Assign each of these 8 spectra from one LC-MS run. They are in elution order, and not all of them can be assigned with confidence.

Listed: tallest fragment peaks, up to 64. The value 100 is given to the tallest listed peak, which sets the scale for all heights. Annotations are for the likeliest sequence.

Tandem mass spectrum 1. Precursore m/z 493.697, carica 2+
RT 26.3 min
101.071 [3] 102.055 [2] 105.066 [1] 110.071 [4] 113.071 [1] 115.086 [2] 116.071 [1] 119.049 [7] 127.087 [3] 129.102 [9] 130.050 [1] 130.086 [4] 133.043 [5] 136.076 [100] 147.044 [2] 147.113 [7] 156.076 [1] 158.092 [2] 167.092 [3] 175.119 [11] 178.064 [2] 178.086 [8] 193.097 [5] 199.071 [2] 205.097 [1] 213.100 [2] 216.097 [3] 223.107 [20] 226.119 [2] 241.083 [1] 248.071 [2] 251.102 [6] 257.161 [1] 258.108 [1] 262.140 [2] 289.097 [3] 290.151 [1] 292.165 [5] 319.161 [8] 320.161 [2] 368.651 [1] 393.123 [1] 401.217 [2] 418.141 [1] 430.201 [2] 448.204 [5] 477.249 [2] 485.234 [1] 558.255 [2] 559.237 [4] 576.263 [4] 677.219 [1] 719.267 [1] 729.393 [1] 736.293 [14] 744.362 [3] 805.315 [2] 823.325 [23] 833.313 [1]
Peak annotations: 147.113 [y1], 262.140 [y2], 319.161 [y3], 448.204 [y4], 576.263 [y5], 736.293 [y6], 368.651 [y6(2+)], 823.325 [y7], 251.102 [b2], 129.102 [y1-H2O], 130.086 [y1-NH3], 558.255 [y5-H2O], 559.237 [y5-NH3], 719.267 [y6-NH3], 805.315 [y7-H2O], 393.123 [b3-H2O], 223.107 [a2], 248.071 [internal-SC(cam)], 258.108 [internal-QE], 289.097 [internal-C(cam)Q], 418.141 [internal-C(cam)QE], 101.071 [Imm-Q], 102.055 [Imm-E], 133.043 [Imm-C(cam)], 136.076 [Imm-Y]
Suggested sequence: YSC(cam)QEGDK - 99%

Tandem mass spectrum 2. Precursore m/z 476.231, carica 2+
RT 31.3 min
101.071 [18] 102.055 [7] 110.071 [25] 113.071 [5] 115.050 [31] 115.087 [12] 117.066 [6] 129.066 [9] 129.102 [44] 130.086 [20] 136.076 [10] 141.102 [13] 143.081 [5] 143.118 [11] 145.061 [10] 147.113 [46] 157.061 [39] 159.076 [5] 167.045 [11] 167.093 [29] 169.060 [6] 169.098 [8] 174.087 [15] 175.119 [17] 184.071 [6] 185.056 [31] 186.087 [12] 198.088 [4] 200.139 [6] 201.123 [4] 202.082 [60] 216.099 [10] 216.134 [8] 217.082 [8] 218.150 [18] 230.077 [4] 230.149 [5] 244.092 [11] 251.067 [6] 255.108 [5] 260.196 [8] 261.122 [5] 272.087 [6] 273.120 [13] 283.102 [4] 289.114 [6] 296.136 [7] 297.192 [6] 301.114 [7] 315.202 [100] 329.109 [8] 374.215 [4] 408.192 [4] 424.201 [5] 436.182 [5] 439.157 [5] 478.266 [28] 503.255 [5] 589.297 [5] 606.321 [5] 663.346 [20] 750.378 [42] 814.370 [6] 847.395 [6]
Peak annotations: 147.113 [y1], 218.150 [y2], 315.202 [y3], 478.266 [y4], 606.321 [y5], 663.346 [y6], 750.378 [y7], 202.082 [b2], 289.114 [b3], 129.102 [y1-H2O], 130.086 [y1-NH3], 200.139 [y2-H2O], 201.123 [y2-NH3], 297.192 [y3-H2O], 589.297 [y5-NH3], 847.395 [y8-NH3], 424.201 [y8-NH3(2+)], 184.071 [b2-H2O], 185.056 [b2-NH3], 272.087 [b3-NH3], 329.109 [b4-NH3], 174.087 [a2], 261.122 [a3], 117.066 [internal-SG-CO], 141.102 [internal-PA-CO], 145.061 [internal-SG], 169.098 [internal-PA], 186.087 [internal-GQ], 255.108 [internal-SGQ-H2O], 273.120 [internal-SGQ], 436.182 [internal-SGQY], 101.071 [Imm-Q], 136.076 [Imm-Y]
Suggested sequence: SNSGQYPAK - 99%

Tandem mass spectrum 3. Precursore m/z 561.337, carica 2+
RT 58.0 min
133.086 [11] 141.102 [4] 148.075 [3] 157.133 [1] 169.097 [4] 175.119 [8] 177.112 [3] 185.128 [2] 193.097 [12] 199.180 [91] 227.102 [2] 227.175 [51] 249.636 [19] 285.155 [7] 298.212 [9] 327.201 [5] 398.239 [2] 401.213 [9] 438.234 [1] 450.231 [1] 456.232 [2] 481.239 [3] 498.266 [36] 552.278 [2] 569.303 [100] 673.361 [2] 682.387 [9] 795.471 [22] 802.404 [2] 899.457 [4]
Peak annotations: nothing assigned
Suggested sequence: unidentified

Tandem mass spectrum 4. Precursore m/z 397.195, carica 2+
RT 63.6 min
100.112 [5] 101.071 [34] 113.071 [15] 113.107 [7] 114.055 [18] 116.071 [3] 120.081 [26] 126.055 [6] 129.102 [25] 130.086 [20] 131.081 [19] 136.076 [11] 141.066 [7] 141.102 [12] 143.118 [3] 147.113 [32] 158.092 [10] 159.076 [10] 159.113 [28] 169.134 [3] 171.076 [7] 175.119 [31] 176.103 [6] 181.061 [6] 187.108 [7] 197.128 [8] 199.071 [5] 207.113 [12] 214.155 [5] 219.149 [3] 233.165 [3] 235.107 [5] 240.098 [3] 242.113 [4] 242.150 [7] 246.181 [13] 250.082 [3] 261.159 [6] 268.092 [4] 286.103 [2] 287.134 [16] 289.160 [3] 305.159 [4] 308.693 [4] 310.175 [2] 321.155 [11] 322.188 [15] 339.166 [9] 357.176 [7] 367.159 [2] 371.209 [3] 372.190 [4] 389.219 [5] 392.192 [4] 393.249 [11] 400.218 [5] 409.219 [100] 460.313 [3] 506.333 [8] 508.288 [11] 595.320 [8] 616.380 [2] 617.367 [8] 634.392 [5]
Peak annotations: 175.119 [y1], 322.188 [y2], 409.219 [y3], 508.288 [y4], 595.320 [y5], 199.071 [b2], 286.103 [b3], 158.092 [y1-NH3], 305.159 [y2-NH3], 392.192 [y3-NH3], 289.160 [y5-H2O(2+)], 181.061 [b2-H2O], 268.092 [b3-H2O], 367.159 [b4-H2O], 171.076 [a2], 101.071 [Imm-Q], 120.081 [Imm-F]
Suggested sequence: (pyro)-QSSVSFR - 99%

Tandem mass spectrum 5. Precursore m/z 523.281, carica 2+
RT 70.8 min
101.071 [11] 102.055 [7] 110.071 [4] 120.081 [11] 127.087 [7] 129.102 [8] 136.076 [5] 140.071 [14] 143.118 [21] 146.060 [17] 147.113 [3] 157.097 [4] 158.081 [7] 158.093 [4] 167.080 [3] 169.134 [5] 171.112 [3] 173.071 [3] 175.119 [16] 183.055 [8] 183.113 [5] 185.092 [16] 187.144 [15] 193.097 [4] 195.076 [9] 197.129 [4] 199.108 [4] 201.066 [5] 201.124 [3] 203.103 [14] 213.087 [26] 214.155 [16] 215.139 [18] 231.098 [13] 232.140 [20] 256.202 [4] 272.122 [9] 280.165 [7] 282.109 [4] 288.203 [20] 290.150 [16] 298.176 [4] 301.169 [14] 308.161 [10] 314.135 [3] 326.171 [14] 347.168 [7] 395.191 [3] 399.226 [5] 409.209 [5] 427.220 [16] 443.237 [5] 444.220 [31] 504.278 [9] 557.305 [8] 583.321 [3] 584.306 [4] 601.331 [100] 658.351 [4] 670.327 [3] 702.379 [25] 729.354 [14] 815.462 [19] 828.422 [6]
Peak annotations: 175.119 [y1], 288.203 [y2], 504.278 [y4], 601.331 [y5], 301.169 [y5(2+)], 702.379 [y6], 815.462 [y7], 231.098 [b2], 158.093 [y1-NH3], 583.321 [y5-H2O], 584.306 [y5-NH3], 399.226 [y7-H2O(2+)], 213.087 [b2-H2O], 326.171 [b3-H2O], 427.220 [b4-H2O], 102.055 [a1], 203.103 [a2], 157.097 [internal-PS-CO], 167.080 [internal-PS-H2O], 171.112 [internal-TP-CO], 185.092 [internal-PS], 187.144 [internal-TL-CO], 197.129 [internal-TL-H2O], 199.108 [internal-TP], 215.139 [internal-TL], 314.135 [internal-PSE]
Suggested sequence: ETLTPSELR - 99%

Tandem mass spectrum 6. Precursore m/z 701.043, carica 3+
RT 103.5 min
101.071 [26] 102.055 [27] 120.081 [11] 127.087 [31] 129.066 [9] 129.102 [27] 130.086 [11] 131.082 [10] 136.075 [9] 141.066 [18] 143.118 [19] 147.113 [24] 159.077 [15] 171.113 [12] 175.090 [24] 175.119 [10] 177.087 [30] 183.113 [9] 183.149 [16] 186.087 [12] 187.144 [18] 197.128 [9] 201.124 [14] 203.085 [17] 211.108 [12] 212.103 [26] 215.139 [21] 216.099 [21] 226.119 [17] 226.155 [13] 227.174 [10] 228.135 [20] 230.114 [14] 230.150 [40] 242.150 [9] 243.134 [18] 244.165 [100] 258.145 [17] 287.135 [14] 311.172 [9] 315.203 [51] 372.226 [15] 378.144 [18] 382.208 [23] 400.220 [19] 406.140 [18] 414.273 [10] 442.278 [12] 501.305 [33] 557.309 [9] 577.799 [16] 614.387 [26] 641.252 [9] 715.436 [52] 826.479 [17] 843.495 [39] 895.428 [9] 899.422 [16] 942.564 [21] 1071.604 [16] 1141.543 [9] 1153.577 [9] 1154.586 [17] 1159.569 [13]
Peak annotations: 147.113 [y1], 244.165 [y2], 315.203 [y3], 414.273 [y4], 501.305 [y5], 614.387 [y6], 715.436 [y7], 843.495 [y8], 942.564 [y9], 1071.604 [y10], 159.077 [b2], 230.114 [b3], 287.135 [b4], 400.220 [b5], 1159.569 [b12], 129.102 [y1-H2O], 130.086 [y1-NH3], 226.155 [y2-H2O], 242.150 [y5-H2O(2+)], 141.066 [b2-H2O], 212.103 [b3-H2O], 382.208 [b5-H2O], 899.422 [b10-H2O], 1141.543 [b12-H2O], 131.082 [a2], 372.226 [a5], 129.066 [internal-AG], 143.118 [internal-GL-CO], 171.113 [internal-GL], 183.113 [internal-LS-H2O], 187.144 [internal-TL-CO], 197.128 [internal-TL-H2O], 201.124 [internal-LS], 215.139 [internal-TL], 216.099 [internal-SQ], 228.135 [internal-VQ], 243.134 [internal-LE], 258.145 [internal-GLS], 101.071 [Imm-Q], 102.055 [Imm-E]
Suggested sequence: GTAGLSQNSTLEVQTLSVAPK - 99%

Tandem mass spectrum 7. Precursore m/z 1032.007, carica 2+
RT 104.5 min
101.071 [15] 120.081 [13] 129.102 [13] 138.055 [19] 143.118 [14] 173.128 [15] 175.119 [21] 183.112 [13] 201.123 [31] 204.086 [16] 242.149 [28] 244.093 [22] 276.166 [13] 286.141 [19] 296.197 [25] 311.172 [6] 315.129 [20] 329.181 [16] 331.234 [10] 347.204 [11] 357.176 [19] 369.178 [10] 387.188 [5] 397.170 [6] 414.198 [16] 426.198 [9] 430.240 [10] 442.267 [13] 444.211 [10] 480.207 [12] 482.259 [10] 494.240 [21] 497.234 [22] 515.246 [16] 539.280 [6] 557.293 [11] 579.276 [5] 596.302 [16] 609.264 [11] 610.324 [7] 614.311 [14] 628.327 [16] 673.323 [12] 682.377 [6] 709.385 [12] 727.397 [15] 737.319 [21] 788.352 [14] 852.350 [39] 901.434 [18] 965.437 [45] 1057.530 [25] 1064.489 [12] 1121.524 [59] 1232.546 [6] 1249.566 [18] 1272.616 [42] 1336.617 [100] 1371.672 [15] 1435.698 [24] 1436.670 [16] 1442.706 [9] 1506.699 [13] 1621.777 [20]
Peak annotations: 175.119 [y1], 276.166 [y2], 347.204 [y3], 494.240 [y4], 609.264 [y5], 737.319 [y6], 852.350 [y7], 965.437 [y8], 1064.489 [y9], 1121.524 [y10], 1249.566 [y11], 1336.617 [y12], 1435.698 [y13], 1506.699 [y14], 201.123 [b2], 442.267 [b4], 557.293 [b5], 628.327 [b6], 727.397 [b7], 430.240 [y4-CH4SO], 673.323 [y6-CH4SO], 788.352 [y7-CH4SO], 901.434 [y8-CH4SO], 1057.530 [y10-CH4SO], 1232.546 [y11-NH3], 1272.616 [y12-CH4SO], 183.112 [b2-H2O], 296.197 [b3-H2O], 539.280 [b5-H2O], 610.324 [b6-H2O], 709.385 [b7-H2O], 173.128 [a2], 242.149 [internal-LQ], 244.093 [internal-QD], 286.141 [internal-DAV], 311.172 [internal-SLQ-H2O], 315.129 [internal-QDA], 329.181 [internal-SLQ], 357.176 [internal-LQD], 414.198 [internal-QDAV], 444.211 [internal-SLQD], 101.071 [Imm-Q]
Suggested sequence: LSLQDAVSQGVIDQDM(ox)ATR - 99%

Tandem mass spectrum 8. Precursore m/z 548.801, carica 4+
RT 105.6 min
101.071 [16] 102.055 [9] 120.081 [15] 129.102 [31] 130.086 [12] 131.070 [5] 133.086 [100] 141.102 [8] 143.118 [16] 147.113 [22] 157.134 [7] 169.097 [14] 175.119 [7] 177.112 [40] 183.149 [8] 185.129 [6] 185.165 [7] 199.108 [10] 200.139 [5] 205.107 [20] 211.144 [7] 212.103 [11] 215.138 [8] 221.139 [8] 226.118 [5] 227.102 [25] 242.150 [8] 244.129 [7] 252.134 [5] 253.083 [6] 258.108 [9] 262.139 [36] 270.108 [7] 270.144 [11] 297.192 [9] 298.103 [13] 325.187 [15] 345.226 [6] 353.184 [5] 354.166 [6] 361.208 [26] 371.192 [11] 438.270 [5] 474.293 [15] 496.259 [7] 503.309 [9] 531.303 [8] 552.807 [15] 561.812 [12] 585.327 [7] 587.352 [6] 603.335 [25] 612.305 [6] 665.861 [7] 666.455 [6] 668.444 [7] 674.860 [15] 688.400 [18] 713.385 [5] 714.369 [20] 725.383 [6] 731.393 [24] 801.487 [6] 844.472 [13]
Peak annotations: 147.113 [y1], 262.139 [y2], 361.208 [y3], 474.293 [y4], 603.335 [y5], 731.393 [y6], 844.472 [y7], 211.144 [b2], 325.187 [b4], 438.270 [b5], 725.383 [b8], 561.812 [b12(2+)], 674.860 [b14(2+)], 129.102 [y1-H2O], 130.086 [y1-NH3], 244.129 [y2-H2O], 585.327 [y5-H2O], 713.385 [y6-H2O], 714.369 [y6-NH3], 552.807 [b12-H2O(2+)], 183.149 [a2], 297.192 [a4], 212.103 [internal-PGG], 252.134 [internal-PAT-H2O], 270.144 [internal-PAT], 353.184 [internal-EIQ-H2O], 371.192 [internal-EIQ], 101.071 [Imm-Q], 102.055 [Imm-E]
Suggested sequence: IPGGLSEAKPATPEIQEIVDK - 99%

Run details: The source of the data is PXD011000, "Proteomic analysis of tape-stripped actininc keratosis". Material from Homo sapiens was analysed. The study evaluates tape stripping of the stratum corneum as a non-invasive way to profile the skin proteome in actinic keratosis. Tape strips from lesional and normal skin of five patients were analysed by label-free LC-MS/MS, each in two technical replicate injections. The sample: material: skin stratum corneum (tape strip); clinical group: actinic keratosis lesion. Enzymatic digestion was performed using trypsin. Fragmentation by HCD; spectra measured on Q Exactive.